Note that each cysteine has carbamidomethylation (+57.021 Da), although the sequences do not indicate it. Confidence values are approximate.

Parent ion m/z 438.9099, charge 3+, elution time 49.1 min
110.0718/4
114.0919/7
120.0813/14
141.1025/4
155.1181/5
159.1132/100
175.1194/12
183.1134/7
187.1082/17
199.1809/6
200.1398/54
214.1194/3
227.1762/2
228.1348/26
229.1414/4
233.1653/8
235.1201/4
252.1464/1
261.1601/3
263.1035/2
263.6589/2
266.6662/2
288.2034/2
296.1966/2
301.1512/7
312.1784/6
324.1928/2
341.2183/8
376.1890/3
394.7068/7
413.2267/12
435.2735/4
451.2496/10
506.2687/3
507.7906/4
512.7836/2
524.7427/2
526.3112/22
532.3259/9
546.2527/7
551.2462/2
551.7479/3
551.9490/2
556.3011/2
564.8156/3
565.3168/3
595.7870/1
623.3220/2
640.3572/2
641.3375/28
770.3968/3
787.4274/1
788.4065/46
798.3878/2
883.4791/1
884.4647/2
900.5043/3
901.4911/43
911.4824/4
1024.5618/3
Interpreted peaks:
ion	m/z
y1+	175.1194
y2+	312.1784
y3+	413.2267
y4+	526.3112
y4++	263.6589
y5+	641.3375
y6+	788.4065
y6++	394.7068
y7+	901.4911
y7++	451.2496
y8++	507.7906
y9++	564.8156
b2+	187.1082
b3+	301.1512
y5-H2O+	623.3220
y6-H2O+	770.3968
y7-H2O+	883.4791
y7-NH3+	884.4647
y9-NH3++	556.3011
a2+	159.1132
int(IL-CO)	199.1809
int(NI-CO)	200.1398
int(VN)	214.1194
int(IL)	227.1762
int(NI)	228.1348
int(LF-CO)	233.1653
int(LF)	261.1601
int(FN[+0.9840])	263.1035
int(NIL)	341.2183
int(LFN[+0.9840])	376.1890
H immonium	110.0718
F immonium	120.0813
y9++ 13C	565.3168
Interpretation: SVNILFN[+0.9840]LTHR, 99%
Modifications: deamidation on N7 | Matched intensity: 84% | Neutral mass: 1313.708 Da

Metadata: The biological material was derived from Homo sapiens. The protein sample was treated with trypsin for digestion. Tandem mass spectra were obtained by HCD.